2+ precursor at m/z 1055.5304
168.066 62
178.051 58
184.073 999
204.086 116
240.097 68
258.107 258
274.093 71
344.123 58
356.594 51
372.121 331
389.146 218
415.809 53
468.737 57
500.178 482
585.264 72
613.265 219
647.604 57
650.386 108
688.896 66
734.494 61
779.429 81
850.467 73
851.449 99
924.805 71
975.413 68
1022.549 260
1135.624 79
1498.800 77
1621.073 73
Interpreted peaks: y6 (650.386); y7 +E (779.429); y8 +A (850.467); y10 +TA (1022.549); y11 +L (1135.624); b3 +[Gln->pyro-Glu]-QME (372.121); b4 +Q (500.178); b5 +I (613.265); b8 +SQF (975.413); a3 (344.123); EQ-H2O internal (240.097); EQ internal (258.107); MEQ internal (389.146)
ID: [Gln->pyro-Glu]-QMEQISQFLTAAESFGVIK (90%)
Cleavages seen: 8 of 18
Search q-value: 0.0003
Organism: Salmo salar
Measured neutral mass: 2109.046 Da
Stretches of unproven order: Q1-E3, S6-F8, T10-A11, S14-K19

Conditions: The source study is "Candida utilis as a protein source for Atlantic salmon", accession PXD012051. Sample species: Salmo salar. Conditions of this sample: material: blood plasma. For digestion, trypsin was used. The spectra were recorded on Q Exactive.